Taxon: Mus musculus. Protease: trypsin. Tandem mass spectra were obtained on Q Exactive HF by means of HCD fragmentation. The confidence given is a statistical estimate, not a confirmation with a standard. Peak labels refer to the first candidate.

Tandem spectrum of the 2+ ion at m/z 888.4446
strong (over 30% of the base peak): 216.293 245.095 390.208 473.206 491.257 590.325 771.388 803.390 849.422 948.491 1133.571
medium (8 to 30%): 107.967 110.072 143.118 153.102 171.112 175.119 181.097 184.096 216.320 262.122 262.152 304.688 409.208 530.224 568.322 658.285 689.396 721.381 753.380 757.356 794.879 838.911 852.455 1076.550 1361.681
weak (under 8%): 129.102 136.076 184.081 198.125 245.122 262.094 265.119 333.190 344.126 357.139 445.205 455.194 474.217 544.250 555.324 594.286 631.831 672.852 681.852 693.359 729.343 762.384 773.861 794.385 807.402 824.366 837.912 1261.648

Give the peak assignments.
y1: 175.12
y2: 262.15
y3: 333.19
y4: 390.21
y5: 491.26
y6: 590.33
y7: 689.40
y8: 849.42
y9: 948.49
y10: 1076.55
y11: 1133.57
y12: 1361.68
y14 2+: 803.39
y15 2+: 838.91
b2: 171.11
b9 2+: 544.25
y2-NH3: 245.12
y14-CH4SO 2+: 771.39
y14-H2O 2+: 794.39
y14-NH3 2+: 794.88
b2-H2O: 153.10
a2: 143.12
internal PM(ox): 245.10
internal PM(ox)K(succ): 473.21
internal PM(ox)K(succ)G: 530.22
internal PM(ox)K(succ)GQ: 658.29
internal PM(ox)K(succ)GQV: 757.36

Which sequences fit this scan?
VAPM(ox)K(succ)GQVC(cam)VVTGASR
Assignment confidence: 99%

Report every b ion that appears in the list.
b2 and b9.

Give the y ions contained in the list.
y1, y2, y3, y4, y5, y6, y7, y8, y9, y10, y11, y12, y14 and y15.

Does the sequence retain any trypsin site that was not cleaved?
No.

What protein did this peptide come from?
Dehydrogenase/reductase SDR family member 1 (Dhrs1, Q99L04), residues 2 to 17.